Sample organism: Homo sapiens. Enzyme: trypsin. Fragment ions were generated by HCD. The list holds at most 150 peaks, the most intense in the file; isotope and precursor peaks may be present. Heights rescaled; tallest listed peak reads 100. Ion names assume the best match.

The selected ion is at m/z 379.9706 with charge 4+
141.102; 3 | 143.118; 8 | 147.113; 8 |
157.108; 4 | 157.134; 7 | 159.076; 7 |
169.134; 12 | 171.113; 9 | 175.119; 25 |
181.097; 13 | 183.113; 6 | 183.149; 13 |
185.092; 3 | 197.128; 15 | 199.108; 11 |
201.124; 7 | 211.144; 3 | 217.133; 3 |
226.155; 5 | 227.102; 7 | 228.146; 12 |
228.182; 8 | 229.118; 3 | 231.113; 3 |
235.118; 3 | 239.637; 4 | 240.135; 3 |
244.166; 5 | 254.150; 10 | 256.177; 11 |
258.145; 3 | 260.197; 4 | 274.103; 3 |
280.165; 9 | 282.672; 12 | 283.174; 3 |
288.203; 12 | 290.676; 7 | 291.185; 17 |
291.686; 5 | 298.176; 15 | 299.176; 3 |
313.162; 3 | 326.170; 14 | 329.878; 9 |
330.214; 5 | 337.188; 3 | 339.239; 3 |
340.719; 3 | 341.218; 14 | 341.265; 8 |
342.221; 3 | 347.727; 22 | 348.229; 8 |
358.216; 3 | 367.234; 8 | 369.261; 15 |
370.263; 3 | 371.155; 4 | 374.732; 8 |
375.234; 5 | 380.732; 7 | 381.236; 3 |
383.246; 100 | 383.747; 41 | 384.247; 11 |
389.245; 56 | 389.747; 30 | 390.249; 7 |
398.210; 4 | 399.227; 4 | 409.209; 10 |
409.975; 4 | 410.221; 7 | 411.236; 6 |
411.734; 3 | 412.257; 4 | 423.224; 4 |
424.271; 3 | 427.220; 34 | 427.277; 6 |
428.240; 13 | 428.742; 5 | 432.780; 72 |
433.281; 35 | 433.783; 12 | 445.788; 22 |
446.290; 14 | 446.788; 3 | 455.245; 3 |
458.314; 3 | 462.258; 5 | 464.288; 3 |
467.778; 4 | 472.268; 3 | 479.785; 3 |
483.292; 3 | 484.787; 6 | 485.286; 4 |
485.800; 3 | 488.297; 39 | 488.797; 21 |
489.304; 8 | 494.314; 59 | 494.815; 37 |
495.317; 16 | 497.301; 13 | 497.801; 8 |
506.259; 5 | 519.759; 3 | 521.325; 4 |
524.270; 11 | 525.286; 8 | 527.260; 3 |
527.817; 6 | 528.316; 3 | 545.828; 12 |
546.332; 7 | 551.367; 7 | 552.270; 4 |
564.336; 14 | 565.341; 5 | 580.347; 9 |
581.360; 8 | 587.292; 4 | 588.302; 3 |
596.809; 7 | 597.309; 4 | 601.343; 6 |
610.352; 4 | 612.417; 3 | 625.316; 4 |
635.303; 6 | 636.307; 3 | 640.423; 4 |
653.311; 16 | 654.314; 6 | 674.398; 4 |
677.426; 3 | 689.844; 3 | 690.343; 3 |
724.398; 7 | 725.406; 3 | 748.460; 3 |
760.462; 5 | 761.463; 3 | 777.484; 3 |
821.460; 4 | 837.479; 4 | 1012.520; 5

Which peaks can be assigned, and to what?
y6++ (383.246), y7++ (432.780), y6++ isotope (383.747), y8-H2O++ (488.297), y7++ isotope (433.281), b4+ (427.220), y1+ (175.119), y5++ (347.727), y8-H2O++ isotope (488.797), y4++ (291.185), b6+ (653.311), b3+ (298.176), internal PV (197.128), y4-NH3+ (564.336), internal PVE (326.170), b2-H2O+ (181.097), y8++ (497.301), y2+ (288.203), y4-NH3++ (282.672), y9++ (545.828), internal PV-CO (169.134), y7++ 2nd isotope (433.783), b5+ (524.270), b2+ (199.108), y6++ 2nd isotope (384.247), b4-H2O+ (409.209), a2+ (171.113), b3-H2O+ (280.165), y6-NH3++ (374.732), y5++ isotope (348.229), y4+ (581.360), y8++ isotope (497.801), internal VE-CO (201.124), internal EP (227.102), y9++ isotope (546.332), b6+ isotope (654.314), y3-NH3+ (427.277), b6-H2O+ (635.303), y10-H2O++ (601.343), y4++ isotope (291.686), y4-NH3+ isotope (565.341), b5-H2O+ (506.259), y6-NH3++ isotope (375.234), y1-H2O+ (157.108), a4+ (399.227), internal PVEP (423.224), internal PVEPE (552.270), y10++ (610.352), a6+ (625.316), y5-NH3+ (677.426), y7-NH3++ (424.271), y4-NH3++ isotope (283.174), internal VE (229.118), b6-H2O+ isotope (636.307), y6-NH3+ (748.460)

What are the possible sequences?
1) TPVEPEVAIHRIR - very strong, 98%

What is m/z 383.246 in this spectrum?
The peak at m/z 383.246 belongs to y6++, i.e. the last 6 residues (AIHRIR), charge 2+.

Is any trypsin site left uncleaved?
Yes: after R11 (1 in all).

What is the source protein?
Small ribosomal subunit protein uS10 (RPS20, P60866), residues 9 to 21.